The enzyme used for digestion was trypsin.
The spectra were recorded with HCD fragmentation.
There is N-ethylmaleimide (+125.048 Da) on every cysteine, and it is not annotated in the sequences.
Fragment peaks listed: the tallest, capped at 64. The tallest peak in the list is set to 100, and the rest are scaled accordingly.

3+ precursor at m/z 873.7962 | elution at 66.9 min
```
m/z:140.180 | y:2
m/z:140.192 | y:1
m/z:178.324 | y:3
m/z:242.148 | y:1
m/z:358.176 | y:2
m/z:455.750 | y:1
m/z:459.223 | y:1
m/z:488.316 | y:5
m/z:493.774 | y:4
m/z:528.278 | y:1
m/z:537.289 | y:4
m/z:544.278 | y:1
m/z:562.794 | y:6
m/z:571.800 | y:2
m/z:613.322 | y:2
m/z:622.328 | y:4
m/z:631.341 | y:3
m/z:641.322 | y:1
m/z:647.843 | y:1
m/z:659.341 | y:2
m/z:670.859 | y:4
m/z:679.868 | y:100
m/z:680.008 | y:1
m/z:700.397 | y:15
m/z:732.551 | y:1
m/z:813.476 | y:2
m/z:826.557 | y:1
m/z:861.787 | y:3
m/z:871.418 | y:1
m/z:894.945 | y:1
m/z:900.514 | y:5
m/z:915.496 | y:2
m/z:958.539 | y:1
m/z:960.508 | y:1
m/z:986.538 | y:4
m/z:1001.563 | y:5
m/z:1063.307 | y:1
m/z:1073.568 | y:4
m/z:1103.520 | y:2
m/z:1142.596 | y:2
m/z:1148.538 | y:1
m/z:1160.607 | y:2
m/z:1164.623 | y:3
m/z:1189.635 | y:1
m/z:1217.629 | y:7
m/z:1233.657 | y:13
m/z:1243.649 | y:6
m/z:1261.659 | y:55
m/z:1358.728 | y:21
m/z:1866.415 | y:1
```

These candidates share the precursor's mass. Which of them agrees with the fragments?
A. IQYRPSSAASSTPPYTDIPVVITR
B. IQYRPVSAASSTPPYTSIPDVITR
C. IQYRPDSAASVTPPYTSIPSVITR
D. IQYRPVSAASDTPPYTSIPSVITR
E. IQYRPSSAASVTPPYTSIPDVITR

B

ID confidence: very strong
Annotation: 488.316 [y4+], 700.397 [y6+], 813.476 [y7+], 900.514 [y8+], 1001.563 [y9+], 1164.623 [y10+], 1189.635 [y22++], 242.148 [b2+], 915.496 [b8+], 986.538 [b9+], 493.774 [b9++], 1073.568 [b10+], 537.289 [b10++], 1160.607 [b11+], 1261.659 [b12+], 631.341 [b12++], 1358.728 [b13+], 679.868 [b13++], 960.508 [b18++], 544.278 [b4-NH3+], 528.278 [b10-H2O++], 1142.596 [b11-H2O+], 571.800 [b11-H2O++], 1243.649 [b12-H2O+], 622.328 [b12-H2O++], 670.859 [b13-H2O++], 894.945 [b17-H2O++], 958.539 [a9+], 1233.657 [a12+], 358.176 [int(PPY)], 459.223 [int(TPPY)], 659.341 [int(PPYTSI)]